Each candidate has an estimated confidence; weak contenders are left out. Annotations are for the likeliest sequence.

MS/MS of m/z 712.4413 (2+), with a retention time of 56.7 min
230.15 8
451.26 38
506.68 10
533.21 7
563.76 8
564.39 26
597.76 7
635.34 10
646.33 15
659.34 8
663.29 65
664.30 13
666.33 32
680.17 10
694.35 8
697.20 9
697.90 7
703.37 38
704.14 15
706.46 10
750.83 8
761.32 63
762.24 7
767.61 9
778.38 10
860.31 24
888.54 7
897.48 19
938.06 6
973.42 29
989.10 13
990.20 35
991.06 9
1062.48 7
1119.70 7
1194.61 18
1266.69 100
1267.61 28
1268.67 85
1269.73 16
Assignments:
451.26 y1
564.39 y2
663.29 y3
778.38 y4
1062.48 y7
533.21 b3
646.33 b4
761.32 b5
860.31 b6
973.42 b7
703.37 p-H2O^2
664.30 y3 isotope
762.24 b5 isotope
Likeliest peptide: [TMTpro]-GGNLDVLK[TMTpro] [99%]
Error: -0.8 ppm
Explained intensity: 40%
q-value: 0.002
Taxon: Homo sapiens
Neutral mass: 1422.868 Da
Residues whose order the peaks leave open: G2-N3

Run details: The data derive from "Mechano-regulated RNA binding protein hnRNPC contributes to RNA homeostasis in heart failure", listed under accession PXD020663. The biological material was derived from Homo sapiens. Proteolytic enzyme: trypsin. Spectra were acquired by CID fragmentation; the instrument was Orbitrap Fusion Lumos. Fragment tolerance: 0.5 m/z.